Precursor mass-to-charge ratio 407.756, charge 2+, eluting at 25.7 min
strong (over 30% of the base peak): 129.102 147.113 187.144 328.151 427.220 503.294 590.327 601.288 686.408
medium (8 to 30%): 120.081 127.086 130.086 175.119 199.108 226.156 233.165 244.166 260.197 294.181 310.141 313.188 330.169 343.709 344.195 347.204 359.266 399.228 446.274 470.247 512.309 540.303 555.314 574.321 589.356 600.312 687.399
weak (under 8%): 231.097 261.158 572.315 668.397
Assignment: KPTEVLK (almost certain)
Molecular formula: C37H67N9O11
Calculated monoisotopic mass: 813.4960 Da
Intensity explained: 47%
Backbone bonds with an ion: 5 of 6
Precursor neutral mass: 813.497 Da
Identified fragments: 129.102 y1-H2O; 130.086 y1-NH3; 147.113 y1; 226.156 b2; 260.197 y2; 310.141 internal-PTE-H2O; 328.151 internal-PTE; 330.169 internal-TEV; 343.709 y6²⁺; 359.266 y3; 427.220 internal-PTEV; 540.303 internal-PTEVL; 555.314 b5; 589.356 y5; 668.397 b6; 686.408 y6

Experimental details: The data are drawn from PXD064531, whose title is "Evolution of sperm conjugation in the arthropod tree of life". The sample: organism: Cuerna striata; material: spermatostyles (pooled from several males); extract: SDS-PAGE gel slice, in-gel tryptic digest; fraction: gel slice 4. Digestion of the proteins employed trypsin. Tandem mass spectra were obtained on Orbitrap Fusion Lumos.